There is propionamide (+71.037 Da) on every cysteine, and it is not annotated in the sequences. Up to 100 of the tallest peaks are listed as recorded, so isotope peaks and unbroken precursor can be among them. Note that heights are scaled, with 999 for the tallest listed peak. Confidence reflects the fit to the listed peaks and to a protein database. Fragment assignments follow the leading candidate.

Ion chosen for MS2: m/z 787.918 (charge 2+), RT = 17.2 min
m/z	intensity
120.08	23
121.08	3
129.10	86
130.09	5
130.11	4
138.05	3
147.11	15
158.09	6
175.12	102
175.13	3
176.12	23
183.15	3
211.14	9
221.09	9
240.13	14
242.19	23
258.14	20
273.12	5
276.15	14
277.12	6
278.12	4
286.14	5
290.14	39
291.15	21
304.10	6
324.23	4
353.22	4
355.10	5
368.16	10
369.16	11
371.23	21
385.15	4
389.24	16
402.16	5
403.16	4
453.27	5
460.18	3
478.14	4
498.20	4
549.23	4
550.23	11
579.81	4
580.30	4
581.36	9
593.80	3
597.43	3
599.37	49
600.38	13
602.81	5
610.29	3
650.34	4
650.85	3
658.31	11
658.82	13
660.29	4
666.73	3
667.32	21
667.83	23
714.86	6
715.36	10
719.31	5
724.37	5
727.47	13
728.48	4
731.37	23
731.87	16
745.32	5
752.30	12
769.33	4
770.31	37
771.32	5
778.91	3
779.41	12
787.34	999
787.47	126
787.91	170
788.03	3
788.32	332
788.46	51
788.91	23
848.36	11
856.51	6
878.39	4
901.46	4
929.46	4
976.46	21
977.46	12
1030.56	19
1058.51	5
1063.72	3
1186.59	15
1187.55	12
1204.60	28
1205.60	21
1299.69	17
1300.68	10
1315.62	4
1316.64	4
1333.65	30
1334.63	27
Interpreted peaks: y1-H2O (129.10), y1-NH3 (130.09), y1-H2O 13C (130.11), y1 (147.11), int PL-CO (183.15), int PL (211.14), b2 (242.19), y2-H2O (258.14), y2 (276.15), int EC (304.10), int PLL (324.23), b3-H2O (353.22), b3 (371.23), y3 (389.24), int PLLE (453.27), int ECC (478.14), y5-H2O (581.36), b9 2+ (593.80), y5 (599.37), y5 13C (600.38), y9 2+ (602.81), b10 2+ (650.34), y10-NH3 2+ (658.82), y10 2+ (667.32), y10 2+ 13C (667.83), b11 2+ (714.86), b5 (719.31), y6 (727.47), y11 2+ (731.37), y11 2+ 13C (731.87), precursor-H2O 2+ (778.91), precursor-NH3 2+ (779.41), precursor 2+ (787.91), b6 (848.36), y7 (856.51), b7 (976.46), b7 13C (977.46), y8 (1030.56), b9 (1186.59), y9 (1204.60), y9 13C (1205.60), y10-H2O (1315.62), y10-NH3 (1316.64), y10 (1333.65)
First choice: LKECCEKPLLEK (confidence 99%)
Formula: C68H119N17O21S2 | Intensity explained: 28% | Protein match: Albumin (ALB, P02768) | Neutral mass: 1573.821 Da

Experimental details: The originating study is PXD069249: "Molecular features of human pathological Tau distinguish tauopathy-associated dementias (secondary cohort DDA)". The sample under study is from Homo sapiens. Peptides were generated by digestion with trypsin. Mass spectrometer Q Exactive HF, fragmentation HCD.